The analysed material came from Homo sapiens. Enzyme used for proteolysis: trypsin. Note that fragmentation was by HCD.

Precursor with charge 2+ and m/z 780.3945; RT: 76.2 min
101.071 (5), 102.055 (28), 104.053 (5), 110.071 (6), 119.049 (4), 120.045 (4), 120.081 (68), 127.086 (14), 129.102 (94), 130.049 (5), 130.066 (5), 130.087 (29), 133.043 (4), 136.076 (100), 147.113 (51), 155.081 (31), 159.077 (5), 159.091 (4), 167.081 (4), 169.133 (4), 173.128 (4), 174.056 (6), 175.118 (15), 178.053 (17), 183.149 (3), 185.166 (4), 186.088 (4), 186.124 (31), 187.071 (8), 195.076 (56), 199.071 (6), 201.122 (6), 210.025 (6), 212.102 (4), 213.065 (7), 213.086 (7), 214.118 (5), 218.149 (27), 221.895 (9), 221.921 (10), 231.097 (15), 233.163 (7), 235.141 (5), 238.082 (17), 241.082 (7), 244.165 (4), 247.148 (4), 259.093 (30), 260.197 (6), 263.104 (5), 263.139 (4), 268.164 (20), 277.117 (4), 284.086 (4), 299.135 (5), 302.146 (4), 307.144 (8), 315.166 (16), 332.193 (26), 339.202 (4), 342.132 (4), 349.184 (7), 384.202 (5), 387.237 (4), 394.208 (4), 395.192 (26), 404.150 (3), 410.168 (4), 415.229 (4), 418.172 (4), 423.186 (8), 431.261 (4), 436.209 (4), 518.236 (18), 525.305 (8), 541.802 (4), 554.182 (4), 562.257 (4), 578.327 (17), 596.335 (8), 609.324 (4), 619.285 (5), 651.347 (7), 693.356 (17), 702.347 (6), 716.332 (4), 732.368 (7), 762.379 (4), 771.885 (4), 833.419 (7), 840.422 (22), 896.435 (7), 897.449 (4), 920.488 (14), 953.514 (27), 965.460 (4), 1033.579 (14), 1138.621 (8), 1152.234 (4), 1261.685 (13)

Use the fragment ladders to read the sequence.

The precursor sits at m/z 780.3945 with charge 2+, so the neutral mass is 1558.774 Da.

The y ions, taken from the C-terminus, build up from water plus a proton (19.018):
y1 147.113: +128.095 = K
y2 218.149: +71.036 = A
y3 332.193: +114.044 = N
y4 431.261: +99.068 = V
y5 578.327: +147.066 = F
y6 693.356: +115.029 = D
y7 840.422: +147.066 = F
y8 953.514: +113.092 = L/I
y10 1138.621: +185.107 = a gap that may be G + K (this step gives no order)
End of the y ladder to MH+: 421.16 = a gap, left open

Sequence with mass gaps: [gap 421.16][gap 185.107]LFDFVNAK. Each L may be isoleucine.

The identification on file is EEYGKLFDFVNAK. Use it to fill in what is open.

EEY weighs 421.149, for the gap of 421.16.
GK weighs 185.116, for the gap of 185.107.
Total: 1558.767 Da calculated, 1558.774 Da from the precursor.

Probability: 0.99
Fragment matches: 102.055: a_1, 120.081: imm(F), 129.102: y_1-18, 130.087: y_1-17, 136.076: imm(Y), 147.113: y_1, 186.088: int NA, 186.124: int GK, 201.122: y_2-17, 214.118: int VN, 218.149: y_2, 231.097: a_2, 241.082: b_2-18, 259.093: b_2, 263.104: int FD, 315.166: y_3-17, 332.193: y_3, 349.184: int YGK, 404.150: b_3-18, 410.168: int FDF, 431.261: y_4, 578.327: y_5, 651.347: y_11^2+, 693.356: y_6, 702.347: b_6-18, 771.885: precursor-17^2+, 840.422: y_7, 953.514: y_8, 1138.621: y_10